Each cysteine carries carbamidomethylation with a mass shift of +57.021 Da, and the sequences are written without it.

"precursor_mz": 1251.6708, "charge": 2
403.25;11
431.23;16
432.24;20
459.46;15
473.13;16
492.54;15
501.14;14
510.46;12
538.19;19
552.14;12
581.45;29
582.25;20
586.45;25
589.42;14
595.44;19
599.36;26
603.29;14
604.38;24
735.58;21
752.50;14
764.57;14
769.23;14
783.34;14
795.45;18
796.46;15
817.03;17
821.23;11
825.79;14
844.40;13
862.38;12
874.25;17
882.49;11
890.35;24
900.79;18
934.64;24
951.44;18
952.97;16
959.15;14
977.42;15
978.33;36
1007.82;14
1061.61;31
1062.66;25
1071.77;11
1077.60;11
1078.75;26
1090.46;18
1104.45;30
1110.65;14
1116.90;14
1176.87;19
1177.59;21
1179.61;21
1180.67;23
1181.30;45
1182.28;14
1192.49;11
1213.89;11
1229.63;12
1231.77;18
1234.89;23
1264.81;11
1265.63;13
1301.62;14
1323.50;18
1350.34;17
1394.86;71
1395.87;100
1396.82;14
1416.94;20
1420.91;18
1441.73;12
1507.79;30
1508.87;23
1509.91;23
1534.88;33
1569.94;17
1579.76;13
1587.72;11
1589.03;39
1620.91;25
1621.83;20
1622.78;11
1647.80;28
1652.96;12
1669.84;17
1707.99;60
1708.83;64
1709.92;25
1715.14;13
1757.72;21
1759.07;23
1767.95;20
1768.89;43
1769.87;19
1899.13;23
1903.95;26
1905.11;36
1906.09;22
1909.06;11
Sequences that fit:
#1 (+26.02)-DATGIDPVSLIAFDKVVMTADAVK (weak)
Observed mass: 2501.327 Da
Identified fragments: 432.24 y4; 604.38 y6; 1061.61 y10; 1394.86 y13; 1507.79 y14; 1620.91 y15; 1707.99 y16; 1903.95 y18; 1181.30 y23++; 599.36 b6; 795.45 b8; 882.49 b9; 1179.61 b12; 1441.73 b14; 1569.94 b15; 1767.95 b17; 1899.13 b18; 1062.66 y10 isotope; 1508.87 y14 isotope; 1621.83 y15 isotope; 1708.83 y16 isotope; 1905.11 y18 isotope

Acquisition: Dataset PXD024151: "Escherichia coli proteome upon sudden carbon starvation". The sample derives from Escherichia coli. Conditions of this sample: material: cells. For digestion, trypsin was used. Spectra were recorded on LTQ Orbitrap Elite using CID fragmentation. Fragments were measured at unit resolution, so match them within 0.5 m/z.